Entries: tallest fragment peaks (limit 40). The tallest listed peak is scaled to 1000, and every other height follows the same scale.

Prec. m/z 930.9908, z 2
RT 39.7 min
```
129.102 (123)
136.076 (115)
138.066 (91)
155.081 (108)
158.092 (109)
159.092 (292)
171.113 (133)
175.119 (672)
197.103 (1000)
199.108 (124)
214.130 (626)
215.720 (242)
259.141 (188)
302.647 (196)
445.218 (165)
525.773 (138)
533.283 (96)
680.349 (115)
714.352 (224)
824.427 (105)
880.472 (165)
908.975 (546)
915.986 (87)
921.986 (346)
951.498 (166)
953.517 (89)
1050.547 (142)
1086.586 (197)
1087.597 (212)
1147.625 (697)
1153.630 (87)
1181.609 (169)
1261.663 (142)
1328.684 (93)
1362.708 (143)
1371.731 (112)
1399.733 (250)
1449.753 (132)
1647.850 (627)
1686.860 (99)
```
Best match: GRPTSTNPVASIFAWTR
Match confidence: 0.99
Alternative assignments: none
Mods: none; Formula: C83H129N25O24; Calculated mass: 1859.9642 Da; Precursor mass error: +1.5 ppm; Cleavages seen: 11 of 16; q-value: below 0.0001; Protein match: Isocitrate dehydrogenase [NADP] (EmuJ_001068500, A0A068YDW6); Position in protein: 332-348; Precursor neutral mass: 1859.967 Da
Assignments: b2-17 = 197.103; y10 = 1147.625; y1 = 175.119; y15 = 1647.850; b2 = 214.130; parent-18^2 = 921.986; imm(W) = 159.092; b14 = 1399.733; b7 = 714.352; y2-17 = 259.141; y8 = 951.498; y3-17 = 445.218; y7 = 880.472; y12 = 1362.708; y11 = 1261.663; b11-18^2 = 525.773; internal VA = 171.113; y13 = 1449.753; internal PT = 199.108; y5 = 680.349; a14 = 1371.731; y1-17 = 158.092; y15^2 = 824.427; b16 = 1686.860; y4 = 533.283; b13 = 1328.684

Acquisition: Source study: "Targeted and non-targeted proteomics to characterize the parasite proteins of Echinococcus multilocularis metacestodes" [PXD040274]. Organism(s): Echinococcus multilocularis. Conditions of this sample: material: metacestode vesicle tissue; method: nanoLC C18, Q Exactive, data-dependent label-free. Peptides were produced with trypsin as the protease. For these spectra the fragmentation method was HCD.